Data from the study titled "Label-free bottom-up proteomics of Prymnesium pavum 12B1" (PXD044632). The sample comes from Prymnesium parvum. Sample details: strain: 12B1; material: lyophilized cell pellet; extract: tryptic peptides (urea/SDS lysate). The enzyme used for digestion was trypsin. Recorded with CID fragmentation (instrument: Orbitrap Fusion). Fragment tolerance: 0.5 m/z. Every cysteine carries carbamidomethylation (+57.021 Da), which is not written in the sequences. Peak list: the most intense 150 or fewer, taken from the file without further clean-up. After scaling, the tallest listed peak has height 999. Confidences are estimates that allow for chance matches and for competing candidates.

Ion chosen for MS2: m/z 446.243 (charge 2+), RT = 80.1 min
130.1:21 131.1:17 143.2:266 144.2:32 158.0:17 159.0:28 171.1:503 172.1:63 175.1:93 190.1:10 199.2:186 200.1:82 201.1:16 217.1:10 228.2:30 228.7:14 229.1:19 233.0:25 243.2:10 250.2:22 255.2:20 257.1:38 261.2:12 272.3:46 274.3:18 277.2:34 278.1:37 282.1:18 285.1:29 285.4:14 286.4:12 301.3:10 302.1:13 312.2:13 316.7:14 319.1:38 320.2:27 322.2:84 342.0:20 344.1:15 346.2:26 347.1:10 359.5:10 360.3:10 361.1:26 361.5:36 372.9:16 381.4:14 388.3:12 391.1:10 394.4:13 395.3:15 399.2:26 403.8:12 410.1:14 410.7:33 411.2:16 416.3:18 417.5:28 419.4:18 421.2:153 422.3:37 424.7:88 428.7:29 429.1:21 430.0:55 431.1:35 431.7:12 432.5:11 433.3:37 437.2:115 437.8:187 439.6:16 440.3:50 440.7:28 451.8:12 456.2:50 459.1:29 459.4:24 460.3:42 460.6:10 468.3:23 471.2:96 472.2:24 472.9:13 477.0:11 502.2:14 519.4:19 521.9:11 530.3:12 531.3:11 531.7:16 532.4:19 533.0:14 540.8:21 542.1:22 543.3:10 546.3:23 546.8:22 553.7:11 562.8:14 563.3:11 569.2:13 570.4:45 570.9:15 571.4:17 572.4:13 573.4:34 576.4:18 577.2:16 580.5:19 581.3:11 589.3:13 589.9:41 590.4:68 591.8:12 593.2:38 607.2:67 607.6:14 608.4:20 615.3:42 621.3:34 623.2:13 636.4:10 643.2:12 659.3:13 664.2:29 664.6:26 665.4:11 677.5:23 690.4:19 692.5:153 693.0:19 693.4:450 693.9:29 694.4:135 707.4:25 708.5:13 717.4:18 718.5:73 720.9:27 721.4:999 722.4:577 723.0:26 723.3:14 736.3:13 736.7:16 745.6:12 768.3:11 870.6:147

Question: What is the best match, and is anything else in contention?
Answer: AVGGWVFR 99%

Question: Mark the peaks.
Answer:
143.2 a2
159.0 immonium W
171.1 b2
175.1 y1
228.2 b3
285.1 b4
322.2 y2
421.2 y3
422.3 y3 isotope
437.2 prec-H2O^2
471.2 b5
472.2 b5 isotope
570.4 b6
590.4 y4-NH3
721.4 y6
722.4 y6 isotope